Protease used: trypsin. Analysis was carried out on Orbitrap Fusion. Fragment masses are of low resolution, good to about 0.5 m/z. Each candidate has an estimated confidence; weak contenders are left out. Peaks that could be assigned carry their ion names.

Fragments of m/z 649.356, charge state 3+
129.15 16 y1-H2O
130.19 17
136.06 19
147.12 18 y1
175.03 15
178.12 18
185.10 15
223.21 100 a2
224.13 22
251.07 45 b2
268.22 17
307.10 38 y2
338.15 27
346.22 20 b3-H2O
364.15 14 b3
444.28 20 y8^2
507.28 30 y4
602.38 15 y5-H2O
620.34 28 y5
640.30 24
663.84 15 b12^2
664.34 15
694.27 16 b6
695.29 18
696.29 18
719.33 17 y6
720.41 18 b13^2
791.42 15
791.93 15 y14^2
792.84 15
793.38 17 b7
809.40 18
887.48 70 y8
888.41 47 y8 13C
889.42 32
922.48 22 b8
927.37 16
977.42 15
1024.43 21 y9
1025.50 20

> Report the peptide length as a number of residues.
The peptide is 17 residues long.

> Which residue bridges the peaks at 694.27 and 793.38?
They sit 99.11 apart, and that matches valine (V) (residue mass 99.07).

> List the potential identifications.
- HIITTQVEHPAVLSLC(cam)K 99%

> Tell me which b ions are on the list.
b2, b3, b6, b7, b8, b12 and b13.

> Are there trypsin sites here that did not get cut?
No site was missed.